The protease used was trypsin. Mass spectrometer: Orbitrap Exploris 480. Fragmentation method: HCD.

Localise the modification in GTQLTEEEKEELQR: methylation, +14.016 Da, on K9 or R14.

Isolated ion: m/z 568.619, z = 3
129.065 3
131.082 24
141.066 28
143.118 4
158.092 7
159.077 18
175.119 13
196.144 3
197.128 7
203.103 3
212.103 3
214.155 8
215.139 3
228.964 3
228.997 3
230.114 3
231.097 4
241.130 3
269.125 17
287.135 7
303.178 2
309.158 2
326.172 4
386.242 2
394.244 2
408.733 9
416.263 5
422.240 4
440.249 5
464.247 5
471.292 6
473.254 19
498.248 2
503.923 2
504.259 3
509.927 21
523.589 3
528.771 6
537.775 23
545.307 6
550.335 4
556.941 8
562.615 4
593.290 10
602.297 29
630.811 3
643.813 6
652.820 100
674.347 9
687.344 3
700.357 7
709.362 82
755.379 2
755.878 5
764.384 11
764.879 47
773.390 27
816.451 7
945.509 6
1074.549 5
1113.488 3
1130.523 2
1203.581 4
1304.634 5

Result: site K9, GTQLTEEEK(me)EELQR. K9, not R14, is consistent with y1 at 175.119, y4 at 545.307 and y5 at 674.347.

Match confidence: fairly high, 90%
Assigned peaks: {"131.082": "a2", "141.066": "b2-H2O", "158.092": "y1-NH3", "159.077": "b2", "175.119": "y1", "197.128": "int. LT-H2O", "203.103": "int. TE-CO", "212.103": "int. TQ-H2O", "215.139": "int. LT", "230.114": "int. TQ", "231.097": "int. TE", "269.125": "b3-H2O", "287.135": "b3", "303.178": "y2", "408.733": "y6(2+)", "416.263": "y3", "464.247": "y7-H2O(2+)", "473.254": "y7(2+)", "528.771": "y8-H2O(2+)", "537.775": "y8(2+)", "545.307": "y4", "562.615": "precursor-H2O(3+)", "593.290": "y9-H2O(2+)", "602.297": "y9(2+)", "643.813": "y10-H2O(2+)", "652.820": "y10(2+)", "674.347": "y5", "700.357": "y11-H2O(2+)", "709.362": "y11(2+)", "764.384": "y12-H2O(2+)", "764.879": "y12-NH3(2+)", "773.390": "y12(2+)", "816.451": "y6", "945.509": "y7", "1074.549": "y8", "1203.581": "y9", "1304.634": "y10"}